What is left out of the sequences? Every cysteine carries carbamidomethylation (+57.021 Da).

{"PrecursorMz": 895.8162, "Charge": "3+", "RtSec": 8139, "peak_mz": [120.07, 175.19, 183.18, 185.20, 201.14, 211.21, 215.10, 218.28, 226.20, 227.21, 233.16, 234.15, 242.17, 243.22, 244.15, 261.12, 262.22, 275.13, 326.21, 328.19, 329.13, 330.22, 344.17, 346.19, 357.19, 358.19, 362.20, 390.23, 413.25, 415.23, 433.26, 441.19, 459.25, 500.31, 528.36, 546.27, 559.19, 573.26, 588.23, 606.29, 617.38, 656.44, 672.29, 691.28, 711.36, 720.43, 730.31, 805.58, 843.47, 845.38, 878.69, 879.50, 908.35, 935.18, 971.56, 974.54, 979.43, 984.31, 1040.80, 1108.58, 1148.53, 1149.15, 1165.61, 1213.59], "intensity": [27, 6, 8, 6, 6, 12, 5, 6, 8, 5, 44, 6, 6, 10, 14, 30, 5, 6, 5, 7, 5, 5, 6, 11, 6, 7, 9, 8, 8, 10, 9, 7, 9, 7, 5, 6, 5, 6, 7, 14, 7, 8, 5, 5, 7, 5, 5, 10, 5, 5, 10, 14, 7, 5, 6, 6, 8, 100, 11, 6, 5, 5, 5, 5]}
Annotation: no ion series assigned
Proposed sequence: not identified
Observed mass: 2684.427 Da

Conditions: The sample comes from Salmonella phage SPN3US. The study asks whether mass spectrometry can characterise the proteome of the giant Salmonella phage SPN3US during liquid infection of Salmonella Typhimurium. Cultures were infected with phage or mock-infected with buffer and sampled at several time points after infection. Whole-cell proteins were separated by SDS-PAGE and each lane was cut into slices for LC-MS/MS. Conditions of this sample: material: cells; medium: M9CA medium with glucose. Cleavage enzyme: trypsin. Data were collected on Orbitrap Fusion Lumos. The fragment scans are low resolution (about ±0.5 m/z).